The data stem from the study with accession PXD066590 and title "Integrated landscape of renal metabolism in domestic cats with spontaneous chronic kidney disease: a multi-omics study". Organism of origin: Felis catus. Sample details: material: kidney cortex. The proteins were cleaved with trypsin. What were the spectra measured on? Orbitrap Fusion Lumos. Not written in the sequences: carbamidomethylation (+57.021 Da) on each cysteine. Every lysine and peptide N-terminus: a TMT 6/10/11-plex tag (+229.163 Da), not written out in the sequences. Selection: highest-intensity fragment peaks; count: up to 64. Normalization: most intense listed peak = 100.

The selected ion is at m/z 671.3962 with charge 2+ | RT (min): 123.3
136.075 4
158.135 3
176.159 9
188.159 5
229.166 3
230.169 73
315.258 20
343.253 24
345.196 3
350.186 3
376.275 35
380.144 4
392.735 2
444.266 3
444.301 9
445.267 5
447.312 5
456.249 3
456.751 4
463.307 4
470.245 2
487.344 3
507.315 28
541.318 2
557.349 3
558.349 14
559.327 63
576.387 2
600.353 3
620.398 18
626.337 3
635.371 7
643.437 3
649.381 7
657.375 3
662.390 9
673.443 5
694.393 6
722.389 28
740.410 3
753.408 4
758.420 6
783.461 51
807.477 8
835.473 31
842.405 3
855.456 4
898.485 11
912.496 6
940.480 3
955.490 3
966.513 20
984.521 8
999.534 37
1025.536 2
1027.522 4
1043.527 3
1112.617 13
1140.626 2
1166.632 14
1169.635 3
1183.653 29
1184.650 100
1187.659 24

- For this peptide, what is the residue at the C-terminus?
  It is lysine (K).

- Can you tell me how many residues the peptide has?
  The peptide is 7 residues long.

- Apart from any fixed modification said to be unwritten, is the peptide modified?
  No, there is none to report.

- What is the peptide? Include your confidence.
  * LTDYLMK (0.99)

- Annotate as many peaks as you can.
  136.075 immonium Y
230.169 intact tag
315.258 a(1)
343.253 b(1)
376.275 y(1)
380.144 int TDY
444.301 b(2)
507.315 y(2)
541.318 b(3)-H2O
559.327 b(3)
620.398 y(3)
662.390 prec-H2O++
694.393 a(4)
722.389 b(4)
783.461 y(4)
807.477 a(5)
835.473 b(5)
898.485 y(5)
966.513 b(6)
999.534 y(6)

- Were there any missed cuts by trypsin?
  No site was missed.

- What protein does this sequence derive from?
  Actin alpha cardiac muscle 1 (ACTC1, A0ABI7ZQP5), residues 426 to 432; it is shared, with other genes numbering 6.

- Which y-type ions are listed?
  y1, y2, y3, y4, y5 and y6.

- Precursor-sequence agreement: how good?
  Against the calculated m/z of 671.3963, the error is -0.1 ppm.